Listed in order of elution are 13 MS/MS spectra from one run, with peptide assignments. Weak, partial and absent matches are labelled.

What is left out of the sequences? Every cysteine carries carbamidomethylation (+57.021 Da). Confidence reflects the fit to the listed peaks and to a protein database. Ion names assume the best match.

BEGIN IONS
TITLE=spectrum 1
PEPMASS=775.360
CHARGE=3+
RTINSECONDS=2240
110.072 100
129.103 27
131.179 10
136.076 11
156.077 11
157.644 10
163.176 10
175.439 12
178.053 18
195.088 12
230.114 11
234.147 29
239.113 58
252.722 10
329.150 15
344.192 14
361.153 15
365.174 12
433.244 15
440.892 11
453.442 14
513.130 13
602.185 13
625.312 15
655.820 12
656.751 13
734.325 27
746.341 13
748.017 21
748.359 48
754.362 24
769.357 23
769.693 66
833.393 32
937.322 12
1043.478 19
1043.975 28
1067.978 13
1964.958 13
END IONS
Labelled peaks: 234.147 y2, 433.244 y4, 734.325 y7, 833.393 y8, 655.820 y12++, 748.359 y14++, 1043.478 y20++, 239.113 b2, 625.312 b6, 746.341 b14++, 129.103 y1-H2O, 344.192 y3-H2O, 769.357 p-H2O+++, 769.693 p-NH3+++, 361.153 internal VGM[Oxidation]G, 110.072 immonium H, 136.076 immonium Y, 1043.975 y20++ M+1
Interpretation: HTGVMVGM[Oxidation]GQKDAYVGDEAQSK, probability 80%; or HTGVM[Oxidation]VGMGQKDAYVGDEAQSK, probability 10%
Neutral mass: 2323.058 Da

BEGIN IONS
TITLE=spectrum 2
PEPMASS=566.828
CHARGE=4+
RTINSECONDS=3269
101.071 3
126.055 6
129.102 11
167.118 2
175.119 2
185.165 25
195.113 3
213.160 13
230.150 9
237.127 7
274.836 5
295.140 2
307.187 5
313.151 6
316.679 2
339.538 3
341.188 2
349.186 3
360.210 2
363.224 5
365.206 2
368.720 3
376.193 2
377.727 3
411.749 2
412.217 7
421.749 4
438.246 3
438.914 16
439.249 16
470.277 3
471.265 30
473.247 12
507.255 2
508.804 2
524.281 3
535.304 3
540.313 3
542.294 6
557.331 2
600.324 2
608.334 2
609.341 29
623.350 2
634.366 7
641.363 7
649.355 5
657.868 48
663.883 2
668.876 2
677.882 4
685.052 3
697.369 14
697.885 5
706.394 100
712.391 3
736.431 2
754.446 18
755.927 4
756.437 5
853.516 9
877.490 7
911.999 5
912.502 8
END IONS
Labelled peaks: 175.119 y1, 376.193 y4, 473.247 y5, 237.127 y5++, 877.490 y9, 439.249 y9++, 609.341 y12++, 657.868 y13++, 438.914 y13+++, 706.394 y14++, 471.265 y14+++, 755.927 y15++, 911.999 y18++, 608.334 y18+++, 213.160 b2, 754.446 b7, 377.727 b7++, 853.516 b8, 649.355 y13-NH3++, 697.885 y14-NH3++, 736.431 b7-H2O, 368.720 b7-H2O++, 185.165 a2, 167.118 internal PP-CO, 195.113 internal PP, 230.150 internal TK, 295.140 internal PSQ-H2O, 313.151 internal PSQ, 412.217 internal PSQV, 438.246 internal PPSR, 101.071 immonium Q, 912.502 y18++ M+1
Interpretation: LVTKPSQVPPPSRPPPIPGSGR, probability 90%
Explained intensity: 76%
Neutral mass: 2263.283 Da
Stretches of unproven order: L1-V2, T3-K4, P5-Q7, P11-R13, P14-I17, G19-G21

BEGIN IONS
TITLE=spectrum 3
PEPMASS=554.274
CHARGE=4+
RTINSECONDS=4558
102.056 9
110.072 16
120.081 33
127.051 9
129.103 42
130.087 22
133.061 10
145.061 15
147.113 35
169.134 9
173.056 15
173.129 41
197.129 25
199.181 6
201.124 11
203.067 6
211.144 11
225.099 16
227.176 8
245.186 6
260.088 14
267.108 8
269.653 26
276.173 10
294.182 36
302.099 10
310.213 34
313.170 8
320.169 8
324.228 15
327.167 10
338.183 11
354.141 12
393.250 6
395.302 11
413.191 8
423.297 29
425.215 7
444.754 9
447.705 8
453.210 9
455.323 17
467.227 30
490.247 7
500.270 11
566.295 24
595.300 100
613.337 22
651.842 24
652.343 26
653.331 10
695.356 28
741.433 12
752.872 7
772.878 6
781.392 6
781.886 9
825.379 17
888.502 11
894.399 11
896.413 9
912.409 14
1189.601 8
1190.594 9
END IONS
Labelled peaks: 147.113 y1, 294.182 y2, 393.250 y3, 197.129 y3++, 613.337 y5, 741.433 y6, 888.502 y7, 444.754 y7++, 1189.601 y10, 595.300 y10++, 651.842 y11++, 695.356 y12++, 752.872 y13++, 201.124 b2, 338.183 b3, 467.227 b4, 566.295 b5, 653.331 b6, 327.167 b6++, 825.379 b8, 413.191 b8++, 912.409 b9, 129.103 y1-H2O, 130.087 y1-NH3, 276.173 y2-H2O, 500.270 y8-H2O++, 320.169 b3-H2O, 894.399 b9-H2O, 447.705 b9-H2O++, 173.129 a2, 127.051 internal SG-H2O, 145.061 internal SG, 173.056 internal GD, 203.067 internal DS, 225.099 internal SH, 260.088 internal SGD, 267.108 internal HE, 302.099 internal GDE, 354.141 internal SHE, 453.210 internal SHEV, 102.056 immonium E, 110.072 immonium H, 120.081 immonium F, 652.343 y11++ M+1
Interpretation: LSHEVSGDSLGDEFKGYVFK, probability 99%
Explained intensity: 77%
Neutral mass: 2213.067 Da
Stretches of unproven order: L1-S2, G11-E13, G16-Y17

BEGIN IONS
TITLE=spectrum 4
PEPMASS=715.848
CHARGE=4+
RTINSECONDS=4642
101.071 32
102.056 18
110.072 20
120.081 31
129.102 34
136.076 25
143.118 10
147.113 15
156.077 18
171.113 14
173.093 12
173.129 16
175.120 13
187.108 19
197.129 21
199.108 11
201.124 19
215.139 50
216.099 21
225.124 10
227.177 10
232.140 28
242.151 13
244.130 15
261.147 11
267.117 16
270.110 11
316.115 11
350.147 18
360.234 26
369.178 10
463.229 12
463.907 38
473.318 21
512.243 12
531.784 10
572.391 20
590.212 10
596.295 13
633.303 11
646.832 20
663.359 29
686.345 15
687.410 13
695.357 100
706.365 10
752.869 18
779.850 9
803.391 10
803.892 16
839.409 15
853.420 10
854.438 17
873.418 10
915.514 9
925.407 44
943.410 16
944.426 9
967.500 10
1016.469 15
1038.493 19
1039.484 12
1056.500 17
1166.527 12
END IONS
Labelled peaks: 175.120 y1, 232.140 y2, 360.234 y3, 473.318 y4, 572.391 y5, 687.410 y6, 915.514 y8, 531.784 y9++, 646.832 y11++, 695.357 y12++, 463.907 y12+++, 752.869 y13++, 803.391 y14++, 873.418 y23+++, 943.410 b8, 1056.500 b9, 663.359 y12-CH4SO++, 686.345 y12-H2O++, 225.124 b2-H2O, 633.303 b6-H2O, 925.407 b8-H2O, 1038.493 b9-H2O, 102.056 a1, 215.139 a2, 171.113 internal PT-CO, 173.093 internal AT, 199.108 internal PT, 242.151 internal LQ, 590.212 internal PTEM[Oxidation]D, 101.071 immonium Q, 110.072 immonium H, 136.076 immonium Y, 803.892 y14++ M+1
Interpretation: ELDGVHYELQATDPTEM[Oxidation]DLDVIKGR, probability 99%
Explained intensity: 61%
Neutral mass: 2859.363 Da
Stretches of unproven order: E1-L2, D3-E8, Q10-A11, T15-E16, D18-L19

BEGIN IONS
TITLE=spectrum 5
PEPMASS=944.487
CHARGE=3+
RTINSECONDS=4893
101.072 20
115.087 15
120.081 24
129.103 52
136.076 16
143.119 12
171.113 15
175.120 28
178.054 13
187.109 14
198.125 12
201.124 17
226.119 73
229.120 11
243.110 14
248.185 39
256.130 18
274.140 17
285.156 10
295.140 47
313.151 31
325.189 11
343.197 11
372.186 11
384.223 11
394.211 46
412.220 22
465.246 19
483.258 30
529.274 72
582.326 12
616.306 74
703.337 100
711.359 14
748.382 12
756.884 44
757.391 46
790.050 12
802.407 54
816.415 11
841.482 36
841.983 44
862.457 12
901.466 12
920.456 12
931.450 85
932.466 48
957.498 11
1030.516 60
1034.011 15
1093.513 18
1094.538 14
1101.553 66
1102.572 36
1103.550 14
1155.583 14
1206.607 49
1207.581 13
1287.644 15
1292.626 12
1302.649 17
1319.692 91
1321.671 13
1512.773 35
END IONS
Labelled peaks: 175.120 y1, 529.274 y5, 616.306 y6, 703.337 y7, 802.407 y8, 931.450 y9, 1030.516 y10, 1101.553 y11, 1287.644 y13, 1512.773 y15, 756.884 y15++, 1093.513 b10, 1206.607 b11, 1319.692 b12, 816.415 b15++, 901.466 b17++, 256.130 y5-H2O++, 748.382 y15-NH3++, 1302.649 b12-NH3, 143.119 internal GL-CO, 171.113 internal GL, 187.109 internal SV, 198.125 internal PQ-CO, 201.124 internal EV-CO, 226.119 internal PQ, 229.120 internal EV, 274.140 internal VSS, 295.140 internal PQS-H2O, 313.151 internal PQS, 372.186 internal NSGL, 412.220 internal PQSV, 483.258 internal PQSVA, 582.326 internal PQSVAV, 101.072 immonium Q, 136.076 immonium Y, 757.391 y15++ M+1
Interpretation: KYSEVLDNSGLIPQSVAVEVSSPGAER, probability 99%
Explained intensity: 68%
Neutral mass: 2830.439 Da
Stretches of unproven order: K1-G10, P13-Q14, P23-E26

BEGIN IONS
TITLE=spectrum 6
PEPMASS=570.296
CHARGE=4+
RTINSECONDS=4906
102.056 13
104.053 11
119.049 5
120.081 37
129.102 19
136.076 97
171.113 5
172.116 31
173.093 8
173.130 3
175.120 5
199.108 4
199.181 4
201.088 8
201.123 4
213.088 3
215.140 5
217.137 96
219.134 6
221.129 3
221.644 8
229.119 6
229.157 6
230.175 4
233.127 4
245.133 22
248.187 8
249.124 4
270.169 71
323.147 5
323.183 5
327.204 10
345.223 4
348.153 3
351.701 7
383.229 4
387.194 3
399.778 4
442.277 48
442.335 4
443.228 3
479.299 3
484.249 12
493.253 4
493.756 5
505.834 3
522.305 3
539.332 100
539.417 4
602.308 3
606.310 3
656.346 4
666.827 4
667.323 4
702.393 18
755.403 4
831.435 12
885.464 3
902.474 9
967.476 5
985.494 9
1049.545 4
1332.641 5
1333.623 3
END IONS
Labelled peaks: 175.120 y1, 345.223 y3, 442.277 y4, 221.644 y4++, 539.332 y5, 270.169 y5++, 702.393 y6, 351.701 y6++, 831.435 y7, 902.474 y8, 1049.545 y9, 245.133 b2, 443.228 b4, 967.476 b17++, 522.305 y5-NH3, 606.310 b11-H2O++, 217.137 a2, 171.113 internal LG, 173.093 internal AE-CO, 173.130 internal TV-CO, 199.108 internal PT, 201.088 internal AE, 201.123 internal TV, 221.129 internal TF-CO, 229.119 internal VE, 249.124 internal TF, 327.204 internal PTK, 348.153 internal FAE, 656.346 internal PTKPMT, 102.056 immonium E, 104.053 immonium M, 120.081 immonium F, 136.076 immonium Y
Interpretation: MIPTKPMTVETFAEYPPLGR, probability 99%
Explained intensity: 78%
Neutral mass: 2277.155 Da
Stretches of unproven order: M1-I2, P3-T4, K5-T11, L18-G19

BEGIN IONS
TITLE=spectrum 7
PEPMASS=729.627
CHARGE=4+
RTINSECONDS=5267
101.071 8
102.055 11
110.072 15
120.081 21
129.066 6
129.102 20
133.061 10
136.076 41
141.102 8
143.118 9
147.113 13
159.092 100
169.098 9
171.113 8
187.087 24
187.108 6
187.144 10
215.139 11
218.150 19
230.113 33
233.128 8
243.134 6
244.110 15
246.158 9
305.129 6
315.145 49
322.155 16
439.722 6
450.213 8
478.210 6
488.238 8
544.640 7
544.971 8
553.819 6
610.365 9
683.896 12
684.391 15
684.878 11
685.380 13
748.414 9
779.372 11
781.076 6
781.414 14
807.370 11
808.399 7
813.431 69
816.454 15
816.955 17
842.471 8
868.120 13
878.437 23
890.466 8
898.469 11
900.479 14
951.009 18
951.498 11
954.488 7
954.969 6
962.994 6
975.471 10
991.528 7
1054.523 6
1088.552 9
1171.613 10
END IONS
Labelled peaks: 147.113 y1, 218.150 y2, 816.454 y15++, 544.640 y15+++, 781.076 y22+++, 813.431 y23+++, 129.066 b2, 315.145 b3, 478.210 b4, 129.102 y1-H2O, 101.071 a2, 450.213 a4, 141.102 internal PA-CO, 169.098 internal PA, 215.139 internal EL-CO, 243.134 internal EL, 244.110 internal GW, 102.055 immonium E, 110.072 immonium H, 120.081 immonium F, 136.076 immonium Y, 159.092 immonium W, 544.971 y15+++ M+1, 781.414 y22+++ M+1, 816.955 y15++ M+1
Interpretation: AGWYPPGHGDVFPALYNSGKLDELIAK, probability 90%
Explained intensity: 54%
Neutral mass: 2914.479 Da
Stretches of unproven order: A1-G2, P6-F12, P13-I25

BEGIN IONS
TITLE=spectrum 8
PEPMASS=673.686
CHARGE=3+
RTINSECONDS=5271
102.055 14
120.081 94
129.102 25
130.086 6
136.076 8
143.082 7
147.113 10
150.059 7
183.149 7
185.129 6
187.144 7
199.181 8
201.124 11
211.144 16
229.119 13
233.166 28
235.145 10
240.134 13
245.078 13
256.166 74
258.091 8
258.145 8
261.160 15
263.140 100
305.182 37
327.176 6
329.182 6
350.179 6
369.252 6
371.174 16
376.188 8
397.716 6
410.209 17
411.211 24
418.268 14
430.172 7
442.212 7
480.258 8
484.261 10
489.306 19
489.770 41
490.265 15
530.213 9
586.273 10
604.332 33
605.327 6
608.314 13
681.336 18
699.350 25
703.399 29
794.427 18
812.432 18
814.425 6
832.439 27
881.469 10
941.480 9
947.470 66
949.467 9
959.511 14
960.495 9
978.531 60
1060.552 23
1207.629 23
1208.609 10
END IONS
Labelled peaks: 147.113 y1, 305.182 y3, 418.268 y4, 489.306 y5, 604.332 y6, 703.399 y7, 832.439 y8, 947.470 y9, 1060.552 y10, 1207.629 y11, 881.469 y16++, 258.145 b2, 329.182 b3, 586.273 b5, 699.350 b6, 350.179 b6++, 812.432 b7, 959.511 b8, 480.258 b8++, 129.102 y1-H2O, 130.086 y1-NH3, 201.124 y4-NH3++, 814.425 y8-H2O, 240.134 b2-H2O, 681.336 b6-H2O, 794.427 b7-H2O, 397.716 b7-H2O++, 941.480 b8-H2O, 102.055 a1, 185.129 internal AI, 229.119 internal ID, 233.166 internal IF-CO, 245.078 internal DE, 258.091 internal PC, 261.160 internal IF, 371.174 internal PCI, 376.188 internal FID, 442.212 internal APCI, 484.261 internal PCII, 120.081 immonium F
Interpretation: EKAPCIIFIDEVDAIGTK, probability 99%
Explained intensity: 61%
Neutral mass: 2018.036 Da
Stretches of unproven order: E1-K2, P4-C5, G16-T17

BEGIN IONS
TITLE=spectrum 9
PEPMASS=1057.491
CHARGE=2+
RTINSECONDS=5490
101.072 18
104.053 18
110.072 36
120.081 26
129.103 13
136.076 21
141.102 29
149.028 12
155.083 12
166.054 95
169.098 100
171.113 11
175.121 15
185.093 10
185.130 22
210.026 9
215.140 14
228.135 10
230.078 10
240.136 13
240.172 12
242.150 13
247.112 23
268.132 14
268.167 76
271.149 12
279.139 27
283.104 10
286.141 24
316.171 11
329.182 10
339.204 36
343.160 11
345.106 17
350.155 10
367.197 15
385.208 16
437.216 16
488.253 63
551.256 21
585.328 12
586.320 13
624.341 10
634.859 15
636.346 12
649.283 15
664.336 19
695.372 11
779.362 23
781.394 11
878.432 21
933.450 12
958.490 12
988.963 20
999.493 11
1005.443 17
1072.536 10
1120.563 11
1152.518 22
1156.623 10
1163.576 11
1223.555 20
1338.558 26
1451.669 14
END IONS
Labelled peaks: 175.121 y1, 649.283 y5, 1005.443 y8, 1152.518 y9, 1223.555 y10, 1338.558 y11, 1451.669 y12, 185.130 b2, 316.171 b3, 101.072 immonium Q, 104.053 immonium M, 120.081 immonium F
Interpretation: LAMFAEIDAFDLQSEEER, probability 99%
Explained intensity: 17%
Neutral mass: 2112.967 Da
Stretches of unproven order: L1-A2, F4-E6, D11-Q13, S14-E17

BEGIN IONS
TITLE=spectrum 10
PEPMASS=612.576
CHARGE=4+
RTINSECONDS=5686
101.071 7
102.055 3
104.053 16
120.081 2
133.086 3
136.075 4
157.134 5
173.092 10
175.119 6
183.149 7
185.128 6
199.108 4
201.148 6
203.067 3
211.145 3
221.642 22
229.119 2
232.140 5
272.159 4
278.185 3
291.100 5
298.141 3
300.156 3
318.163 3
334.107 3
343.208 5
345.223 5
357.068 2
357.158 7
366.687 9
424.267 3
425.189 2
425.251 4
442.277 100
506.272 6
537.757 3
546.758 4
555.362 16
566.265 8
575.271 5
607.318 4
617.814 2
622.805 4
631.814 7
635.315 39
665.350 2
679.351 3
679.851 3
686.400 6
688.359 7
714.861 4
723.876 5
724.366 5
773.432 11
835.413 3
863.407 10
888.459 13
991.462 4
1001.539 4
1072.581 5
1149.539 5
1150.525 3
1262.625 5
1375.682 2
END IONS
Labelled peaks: 175.119 y1, 232.140 y2, 345.223 y3, 442.277 y4, 221.642 y4++, 555.362 y5, 278.185 y5++, 686.400 y6, 773.432 y7, 888.459 y8, 1001.539 y9, 1072.581 y10, 343.208 b3, 506.272 b4, 635.315 b5, 318.163 b5++, 366.687 b6++, 863.407 b7, 991.462 b8, 546.758 b9++, 1149.539 b10, 575.271 b10++, 1262.625 b11, 631.814 b11++, 688.359 b12++, 723.876 b13++, 424.267 y4-H2O, 425.251 y4-NH3, 537.757 b9-H2O++, 566.265 b10-H2O++, 622.805 b11-H2O++, 679.351 b12-H2O++, 679.851 b12-NH3++, 714.861 b13-H2O++, 607.318 a5, 835.413 a7, 157.134 internal IA-CO, 183.149 internal IP-CO, 185.128 internal IA, 203.067 internal DS, 211.145 internal IP, 229.119 internal ID, 272.159 internal TGL, 300.156 internal AID, 334.107 internal DSM, 357.158 internal PMQ, 101.071 immonium Q, 102.055 immonium E, 104.053 immonium M, 136.075 immonium Y
Interpretation: RSVYEPMQTGLIAIDSMIPIGR, probability 99%
Explained intensity: 89%
Neutral mass: 2446.275 Da
Stretches of unproven order: R1-V3

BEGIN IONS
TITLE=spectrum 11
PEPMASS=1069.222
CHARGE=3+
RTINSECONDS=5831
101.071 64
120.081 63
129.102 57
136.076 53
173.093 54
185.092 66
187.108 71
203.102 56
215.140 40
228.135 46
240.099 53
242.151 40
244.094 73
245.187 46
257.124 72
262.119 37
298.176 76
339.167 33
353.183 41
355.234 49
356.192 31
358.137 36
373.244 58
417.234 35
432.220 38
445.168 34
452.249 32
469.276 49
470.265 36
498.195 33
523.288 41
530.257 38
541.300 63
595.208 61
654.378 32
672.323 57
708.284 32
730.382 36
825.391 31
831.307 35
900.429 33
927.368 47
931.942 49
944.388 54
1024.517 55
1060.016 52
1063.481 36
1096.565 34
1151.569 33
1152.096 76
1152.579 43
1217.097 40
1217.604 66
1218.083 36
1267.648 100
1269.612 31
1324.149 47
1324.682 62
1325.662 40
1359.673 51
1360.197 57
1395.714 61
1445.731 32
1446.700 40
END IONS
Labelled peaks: 530.257 y4, 672.323 y6, 900.429 y8, 931.942 y18++, 1151.569 y23++, 1217.097 y24++, 1324.149 y26++, 1359.673 y27++, 1445.731 y29++, 203.102 b2, 417.234 b4, 1267.648 b26++, 257.124 y4-NH3++, 185.092 b2-H2O, 298.176 b3-H2O, 470.265 b5-H2O, 541.300 b6-H2O, 654.378 b7-H2O, 136.076 immonium Y, 1217.604 y24++ M+1
Interpretation: TTLTAALTMALAAIGGGAGKKYEDIDAAPEER, probability 90%
Explained intensity: 34%
Neutral mass: 3204.644 Da
Stretches of unproven order: L7-T8, A10-I14, G15-D24, I25-D26, P29-R32

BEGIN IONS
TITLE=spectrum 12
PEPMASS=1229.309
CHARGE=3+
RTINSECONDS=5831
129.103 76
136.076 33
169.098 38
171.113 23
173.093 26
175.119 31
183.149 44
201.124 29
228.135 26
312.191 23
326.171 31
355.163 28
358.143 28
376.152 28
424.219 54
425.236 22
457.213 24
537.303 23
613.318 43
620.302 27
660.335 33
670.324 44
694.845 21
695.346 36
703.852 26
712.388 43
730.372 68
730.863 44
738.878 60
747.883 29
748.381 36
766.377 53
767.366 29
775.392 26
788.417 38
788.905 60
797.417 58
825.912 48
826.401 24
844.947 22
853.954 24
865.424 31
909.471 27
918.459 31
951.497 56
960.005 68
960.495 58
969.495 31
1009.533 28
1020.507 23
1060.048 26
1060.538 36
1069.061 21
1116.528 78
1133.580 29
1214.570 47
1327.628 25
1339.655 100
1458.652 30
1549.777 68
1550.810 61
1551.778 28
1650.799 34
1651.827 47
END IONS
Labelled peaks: 424.219 y4, 537.303 y5, 766.377 y7, 865.424 y8, 1339.655 y12, 670.324 y12++, 1549.777 y14, 775.392 y14++, 825.912 y15++, 355.163 b3, 747.883 b15++, 797.417 b16++, 853.954 b17++, 1069.061 b21++, 620.302 b6-NH3, 1020.507 b10-NH3, 1133.580 b11-NH3, 660.335 b13-NH3++, 703.852 b14-NH3++, 738.878 b15-H2O++, 788.417 b16-H2O++, 788.905 b16-NH3++, 844.947 b17-H2O++, 909.471 b18-H2O++, 960.005 b19-H2O++, 960.495 b19-NH3++, 1009.533 b20-H2O++, 1060.048 b21-H2O++, 1060.538 b21-NH3++, 171.113 internal LG, 201.124 internal TV, 312.191 internal TPI, 376.152 internal PYD, 136.076 immonium Y, 748.381 b15++ M+1
Interpretation: QPEGPKPGFVLGESAVLETVTPIPYDVVNDLKGGY, probability 90%
Explained intensity: 54%
Neutral mass: 3684.905 Da
Stretches of unproven order: Q1-E3, G4-A15, E18-V20, P22-I23, P24-V27, N29-D30, K32-Y35

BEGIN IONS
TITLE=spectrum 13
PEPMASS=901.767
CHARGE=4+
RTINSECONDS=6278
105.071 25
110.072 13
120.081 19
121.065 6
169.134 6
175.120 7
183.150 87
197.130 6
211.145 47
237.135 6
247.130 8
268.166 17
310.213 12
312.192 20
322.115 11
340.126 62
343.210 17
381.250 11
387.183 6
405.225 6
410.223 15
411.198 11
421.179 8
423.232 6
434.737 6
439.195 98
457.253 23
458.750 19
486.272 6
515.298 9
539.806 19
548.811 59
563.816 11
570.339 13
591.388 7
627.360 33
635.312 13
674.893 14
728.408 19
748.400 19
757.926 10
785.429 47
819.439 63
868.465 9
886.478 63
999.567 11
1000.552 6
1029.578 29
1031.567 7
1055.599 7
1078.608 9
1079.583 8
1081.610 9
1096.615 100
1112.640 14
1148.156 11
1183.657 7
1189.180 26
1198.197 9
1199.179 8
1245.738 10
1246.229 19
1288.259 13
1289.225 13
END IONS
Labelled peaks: 175.120 y1, 343.210 y3, 457.253 y4, 570.339 y5, 627.360 y6, 728.408 y7, 785.429 y8, 886.478 y9, 999.567 y10, 1096.615 y11, 548.811 y11++, 340.126 b3, 439.195 b4, 635.312 b6, 748.400 b7, 819.439 b8, 410.223 b8++, 458.750 b9++, 1029.578 b10, 515.298 b10++, 563.816 b11++, 757.926 b15++, 1055.599 b20++, 868.465 y9-H2O, 434.737 y9-H2O++, 1078.608 y11-H2O, 1079.583 y11-NH3, 539.806 y11-H2O++, 322.115 b3-H2O, 1189.180 b23-H2O++, 411.198 a4, 169.134 internal VP-CO, 183.150 internal PL-CO, 197.130 internal VP, 211.145 internal PL, 237.135 internal HV, 268.166 internal PIG, 310.213 internal PVL, 312.192 internal TIP, 381.250 internal PVLA, 486.272 internal PIGFA, 591.388 internal PVLAPL, 110.072 immonium H, 120.081 immonium F
Interpretation: DSHVPVLAPLPIGFAVFLVHLATIPITGTGINPAR, probability 99%
Explained intensity: 84%
Neutral mass: 3603.039 Da
Stretches of unproven order: D1-H3, P5-V6, I12-A15, V16-H20, L21-I24, P33-A34

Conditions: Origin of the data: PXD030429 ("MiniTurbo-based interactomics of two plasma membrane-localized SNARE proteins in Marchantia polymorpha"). The sample was taken from Marchantia polymorpha. Streptavidin or Myc-Trap pulldown, on-bead trypsin digestion, stage-tip desalting; nanoLC C18 (EASY-nLC) coupled to Q Exactive (Plus), DDA Top10/Top15 HCD. Cleaved with trypsin. How were the spectra acquired? On Q Exactive, using HCD.